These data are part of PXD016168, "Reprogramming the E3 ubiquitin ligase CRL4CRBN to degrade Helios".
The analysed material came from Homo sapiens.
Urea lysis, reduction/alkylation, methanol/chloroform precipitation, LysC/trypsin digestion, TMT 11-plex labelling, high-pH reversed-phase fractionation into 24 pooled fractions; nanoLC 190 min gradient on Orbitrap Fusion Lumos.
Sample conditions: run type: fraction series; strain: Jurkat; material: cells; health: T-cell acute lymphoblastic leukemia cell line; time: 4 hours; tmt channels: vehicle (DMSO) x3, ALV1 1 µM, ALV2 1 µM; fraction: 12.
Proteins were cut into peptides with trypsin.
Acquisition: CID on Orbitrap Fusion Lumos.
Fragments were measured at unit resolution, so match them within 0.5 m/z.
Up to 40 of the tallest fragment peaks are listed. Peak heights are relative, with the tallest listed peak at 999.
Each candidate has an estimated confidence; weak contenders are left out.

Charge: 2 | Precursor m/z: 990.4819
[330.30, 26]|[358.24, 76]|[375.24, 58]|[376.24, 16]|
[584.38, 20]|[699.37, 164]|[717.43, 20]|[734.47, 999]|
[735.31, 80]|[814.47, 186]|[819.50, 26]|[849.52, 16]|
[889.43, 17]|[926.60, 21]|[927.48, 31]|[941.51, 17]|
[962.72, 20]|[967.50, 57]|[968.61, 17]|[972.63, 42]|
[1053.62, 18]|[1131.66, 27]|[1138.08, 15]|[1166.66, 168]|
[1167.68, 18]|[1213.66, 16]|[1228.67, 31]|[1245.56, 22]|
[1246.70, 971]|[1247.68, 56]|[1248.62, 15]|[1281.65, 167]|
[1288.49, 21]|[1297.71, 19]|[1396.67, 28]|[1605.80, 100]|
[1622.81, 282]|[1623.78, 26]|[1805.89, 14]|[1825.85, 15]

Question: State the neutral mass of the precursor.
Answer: The expression (m/z − 1.00728) × 2 evaluates to 1978.949 Da.

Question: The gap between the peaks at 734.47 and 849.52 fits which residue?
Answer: The observed gap, 115.05, agrees with the residue mass of aspartate (D), 115.03.

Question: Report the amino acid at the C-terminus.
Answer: R (arginine).

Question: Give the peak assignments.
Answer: 375.24 is y3, 734.47 is y6, 849.52 is y7, 1166.66 is y10, 1281.65 is y11, 1396.67 is y12, 1622.81 is y14, 584.38 is b3, 699.37 is b4, 814.47 is b5, 927.48 is b6, 1131.66 is b8, 1246.70 is b9, 1605.80 is b12, 1805.89 is b14, 717.43 is y6-NH3, 967.50 is b7-NH3, 1228.67 is b9-H2O, 330.30 is a1, 376.24 is y3 isotope, 735.31 is y6 isotope, 968.61 is b7-NH3 isotope, 1167.68 is y10 isotope, 1247.68 is b9 isotope, 1623.78 is y14 isotope

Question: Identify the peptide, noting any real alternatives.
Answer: (+229.16)-QPEDDLGFDPFDVTR
Assignment confidence: 99%

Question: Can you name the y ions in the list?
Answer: y3, y6, y7, y10, y11, y12 and y14.